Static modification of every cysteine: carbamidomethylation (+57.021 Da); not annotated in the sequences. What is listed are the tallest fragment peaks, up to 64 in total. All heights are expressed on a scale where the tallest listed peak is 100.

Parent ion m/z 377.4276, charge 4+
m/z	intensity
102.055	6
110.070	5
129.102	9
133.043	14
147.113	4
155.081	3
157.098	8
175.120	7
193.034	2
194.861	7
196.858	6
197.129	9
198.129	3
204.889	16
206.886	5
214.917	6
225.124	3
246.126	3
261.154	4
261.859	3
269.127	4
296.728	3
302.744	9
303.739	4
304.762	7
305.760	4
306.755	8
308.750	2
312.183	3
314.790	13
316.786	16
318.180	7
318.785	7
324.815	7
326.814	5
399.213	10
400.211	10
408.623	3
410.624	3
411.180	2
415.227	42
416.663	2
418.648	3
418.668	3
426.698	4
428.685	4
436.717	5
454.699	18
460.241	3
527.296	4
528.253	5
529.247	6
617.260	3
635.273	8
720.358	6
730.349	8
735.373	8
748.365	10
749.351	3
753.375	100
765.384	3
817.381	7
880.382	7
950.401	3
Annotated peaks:
147.113  y1
261.154  y2
318.180  y3
415.227  y4
436.717  y8++
411.180  b3
635.273  b5
748.365  b6
454.699  b7++
129.102  y1-H2O
617.260  b5-H2O
730.349  b6-H2O
133.043  a1
246.126  a2
720.358  a6
269.127  internal-PGN
110.070  H immonium
Top hit: CLHHSICPSPGNK
P(correct): 0.99
Mods: only the fixed ones
Molecular formula: C62H99N21O19S2
Error: -3.6 ppm
Matched intensity: 29%
Backbone bonds with an ion: 8 of 12
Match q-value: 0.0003
Precursor neutral mass: 1505.681 Da

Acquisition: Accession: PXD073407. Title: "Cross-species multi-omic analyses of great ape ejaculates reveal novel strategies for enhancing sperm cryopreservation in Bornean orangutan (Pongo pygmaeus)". Species in the dataset: Pan troglodytes and Pongo pygmaeus. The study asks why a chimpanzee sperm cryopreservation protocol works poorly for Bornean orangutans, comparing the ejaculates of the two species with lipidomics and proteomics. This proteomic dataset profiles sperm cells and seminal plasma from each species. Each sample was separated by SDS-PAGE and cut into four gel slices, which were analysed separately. Recorded for this sample: material: sperm cells. The proteins were cleaved with trypsin. MS instrument: Orbitrap Fusion.